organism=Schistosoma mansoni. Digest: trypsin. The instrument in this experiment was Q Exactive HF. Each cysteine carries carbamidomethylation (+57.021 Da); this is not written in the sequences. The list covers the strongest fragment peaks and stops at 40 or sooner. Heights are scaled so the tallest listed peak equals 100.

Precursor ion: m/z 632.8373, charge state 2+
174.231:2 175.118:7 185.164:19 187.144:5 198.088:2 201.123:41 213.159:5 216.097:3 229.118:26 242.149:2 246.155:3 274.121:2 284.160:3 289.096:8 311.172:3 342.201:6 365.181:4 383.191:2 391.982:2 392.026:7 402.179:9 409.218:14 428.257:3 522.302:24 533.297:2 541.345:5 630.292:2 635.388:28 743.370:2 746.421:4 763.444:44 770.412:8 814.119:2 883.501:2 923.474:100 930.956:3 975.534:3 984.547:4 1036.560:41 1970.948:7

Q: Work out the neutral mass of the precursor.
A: 1263.660 Da. Working: subtract the proton mass 1.00728 from the m/z, then multiply by 2.

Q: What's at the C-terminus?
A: Arginine, written R.

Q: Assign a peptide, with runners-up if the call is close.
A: DIICQIIYAR (99%)

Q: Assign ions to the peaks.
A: 175.118 = y1; 201.123 = a2; 229.118 = b2; 242.149 = internal QI; 246.155 = y2; 274.121 = internal IC; 289.096 = internal CQ; 342.201 = b3; 402.179 = internal ICQ; 409.218 = y3; 522.302 = y4; 630.292 = b5; 635.388 = y5; 743.370 = b6; 746.421 = y6-NH3; 763.444 = y6; 923.474 = y7; 1036.560 = y8

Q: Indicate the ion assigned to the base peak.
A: The ion y7 accounts for m/z 923.474: the last 7 residues (CQIIYAR), charge 1+.

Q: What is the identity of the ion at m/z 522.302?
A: For m/z 522.302, the assignment is y4: the last 4 residues (IYAR), charge 1+.

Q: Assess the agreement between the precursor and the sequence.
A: m/z calculated: 632.8395. Resulting error: -3.6 ppm.